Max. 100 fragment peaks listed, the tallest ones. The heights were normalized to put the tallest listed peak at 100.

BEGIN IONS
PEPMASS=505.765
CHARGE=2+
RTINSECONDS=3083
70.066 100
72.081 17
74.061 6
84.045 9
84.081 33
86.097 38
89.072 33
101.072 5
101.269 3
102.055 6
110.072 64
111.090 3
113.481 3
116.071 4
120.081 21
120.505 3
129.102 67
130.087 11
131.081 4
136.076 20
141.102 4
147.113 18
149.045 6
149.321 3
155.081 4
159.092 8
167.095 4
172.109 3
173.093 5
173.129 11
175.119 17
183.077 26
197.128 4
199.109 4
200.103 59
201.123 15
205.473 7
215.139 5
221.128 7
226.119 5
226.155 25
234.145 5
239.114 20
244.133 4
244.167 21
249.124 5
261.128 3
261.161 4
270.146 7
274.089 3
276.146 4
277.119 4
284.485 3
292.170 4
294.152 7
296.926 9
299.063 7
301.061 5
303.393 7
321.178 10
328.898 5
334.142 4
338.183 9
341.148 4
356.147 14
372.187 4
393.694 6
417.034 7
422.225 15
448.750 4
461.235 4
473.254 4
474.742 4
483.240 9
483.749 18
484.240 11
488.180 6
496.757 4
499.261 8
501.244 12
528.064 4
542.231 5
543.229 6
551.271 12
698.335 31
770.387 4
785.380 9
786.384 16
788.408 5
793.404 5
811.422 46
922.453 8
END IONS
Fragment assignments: Imm-T at 74.061, Imm-E-H2O at 84.045, Imm-K-NH3 at 84.081, Imm-L/I at 86.097, Imm-Q at 101.072, Imm-E at 102.055, Imm-F at 120.081, y1-H2O at 129.102, y1-NH3 at 130.087, y1 at 147.113, a2 at 172.109, b2-NH3 at 183.077, b2 at 200.103, y2 at 234.145, y3 at 321.178, y4 at 422.225, y8-H2O^2 at 461.235, parent-H2O^2 at 496.757, y5 at 551.271, y6 at 698.335, y7-H2O at 793.404, y7 at 811.422, y8-NH3 at 922.453
Assignment: AQLFETSSK (confidence 99%)
Modifications: none
Protein's organism: Homo sapiens
Measured neutral mass: 1009.515 Da

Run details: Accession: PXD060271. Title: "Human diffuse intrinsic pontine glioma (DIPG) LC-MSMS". This sample is of Homo sapiens origin. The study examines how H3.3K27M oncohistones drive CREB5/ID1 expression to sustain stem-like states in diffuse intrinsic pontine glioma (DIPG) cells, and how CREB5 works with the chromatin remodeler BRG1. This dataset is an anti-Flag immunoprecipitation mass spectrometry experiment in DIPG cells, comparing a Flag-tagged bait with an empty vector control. Proteolytic enzyme: trypsin. Fragmentation: HCD; instrument: Q Exactive HF.